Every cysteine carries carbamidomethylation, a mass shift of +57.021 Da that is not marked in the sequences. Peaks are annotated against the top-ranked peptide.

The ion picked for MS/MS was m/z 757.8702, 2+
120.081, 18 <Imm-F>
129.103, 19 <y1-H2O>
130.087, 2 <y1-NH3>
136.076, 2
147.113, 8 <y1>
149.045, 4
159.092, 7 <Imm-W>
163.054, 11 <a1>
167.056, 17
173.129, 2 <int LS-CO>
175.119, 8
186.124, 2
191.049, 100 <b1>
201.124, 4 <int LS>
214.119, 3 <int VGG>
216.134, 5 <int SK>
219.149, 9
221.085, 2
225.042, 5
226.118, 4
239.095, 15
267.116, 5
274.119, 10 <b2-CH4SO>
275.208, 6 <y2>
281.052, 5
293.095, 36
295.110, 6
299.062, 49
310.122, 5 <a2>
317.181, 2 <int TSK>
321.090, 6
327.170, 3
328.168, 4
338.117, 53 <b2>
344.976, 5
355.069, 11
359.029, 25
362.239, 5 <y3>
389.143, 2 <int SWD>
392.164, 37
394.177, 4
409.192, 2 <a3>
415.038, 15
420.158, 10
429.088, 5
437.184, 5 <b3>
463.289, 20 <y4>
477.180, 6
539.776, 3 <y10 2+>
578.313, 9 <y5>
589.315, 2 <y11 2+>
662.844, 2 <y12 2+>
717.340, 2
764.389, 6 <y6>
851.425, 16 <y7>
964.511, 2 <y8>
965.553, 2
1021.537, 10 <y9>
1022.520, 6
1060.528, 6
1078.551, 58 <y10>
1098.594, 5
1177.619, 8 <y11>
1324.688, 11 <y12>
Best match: (carb)-M(ox)FVGGLSWDTSKK [99%]
Modified residues: carbamylation on the N-terminus and oxidation on M1 | Chemical formula: C67H103N17O21S | Cleavages seen: 12 of 12 | Protein: Heterogeneous nuclear ribonucleoprotein A/B (HNRNPAB, Q99729)

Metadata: Sampled organism(s): Homo sapiens. The sample: material: lung tissue; clinical group: lung squamous cell carcinoma tumor; method: label-free LC-MS/MS, Q Exactive, basic reversed-phase fractionation; fraction: bRPLC fraction 12. Proteins were cut into peptides with trypsin. Fragmentation mode: HCD.